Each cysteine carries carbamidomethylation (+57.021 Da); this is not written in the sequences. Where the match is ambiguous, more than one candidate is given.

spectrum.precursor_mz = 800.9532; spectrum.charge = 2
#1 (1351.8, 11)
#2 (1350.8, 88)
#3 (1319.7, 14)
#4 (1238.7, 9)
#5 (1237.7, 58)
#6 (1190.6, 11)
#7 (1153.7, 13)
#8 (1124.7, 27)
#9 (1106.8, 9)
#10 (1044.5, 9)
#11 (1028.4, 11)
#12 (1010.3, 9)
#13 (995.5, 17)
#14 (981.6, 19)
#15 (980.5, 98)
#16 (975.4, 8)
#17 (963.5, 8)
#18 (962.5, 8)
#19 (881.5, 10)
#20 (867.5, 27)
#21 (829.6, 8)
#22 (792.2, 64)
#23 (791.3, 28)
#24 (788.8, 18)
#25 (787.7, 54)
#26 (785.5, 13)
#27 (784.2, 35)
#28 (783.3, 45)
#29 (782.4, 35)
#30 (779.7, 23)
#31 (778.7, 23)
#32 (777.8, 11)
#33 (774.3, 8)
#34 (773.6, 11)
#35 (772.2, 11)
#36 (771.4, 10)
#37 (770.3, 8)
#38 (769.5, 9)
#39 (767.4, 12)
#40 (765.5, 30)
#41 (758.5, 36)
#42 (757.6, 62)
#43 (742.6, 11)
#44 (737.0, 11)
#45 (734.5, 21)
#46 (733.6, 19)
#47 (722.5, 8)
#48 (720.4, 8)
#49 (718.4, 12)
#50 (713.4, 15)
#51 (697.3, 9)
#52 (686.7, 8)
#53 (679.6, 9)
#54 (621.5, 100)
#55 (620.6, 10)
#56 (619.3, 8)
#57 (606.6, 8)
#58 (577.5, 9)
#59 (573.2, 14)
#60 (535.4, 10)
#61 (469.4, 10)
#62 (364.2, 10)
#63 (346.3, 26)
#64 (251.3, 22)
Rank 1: HLIIENFIPLEEK(+6)
Conf.: 0.99
PTMs: a heavy SILAC label on K13 | Calculated monoisotopic mass: 1599.8968 Da | Matched intensity: 48% | Backbone bonds with an ion: 9 of 12 | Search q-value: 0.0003 | Species: Mus musculus
Labelled peaks:
b2 251.3
b3-H2O 346.3
b3 364.2
y10²⁺ 619.3
y5 621.5
b6 720.4
y6 734.5
precursor-H2O²⁺ 792.2
b7 867.5
y7 881.5
b8-H2O 962.5
b8 980.5
b8 isotope 981.6
y8 995.5
y9 1124.7
b10 1190.6
y10 1237.7
y10 isotope 1238.7
b11 1319.7
y11 1350.8
y11 isotope 1351.8

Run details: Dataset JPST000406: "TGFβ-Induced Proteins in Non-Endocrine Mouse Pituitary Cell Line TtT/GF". organism=Mus musculus. Proteins were digested with trypsin. The measurements were made on LTQ Orbitrap. Fragment tolerance: 0.5 m/z.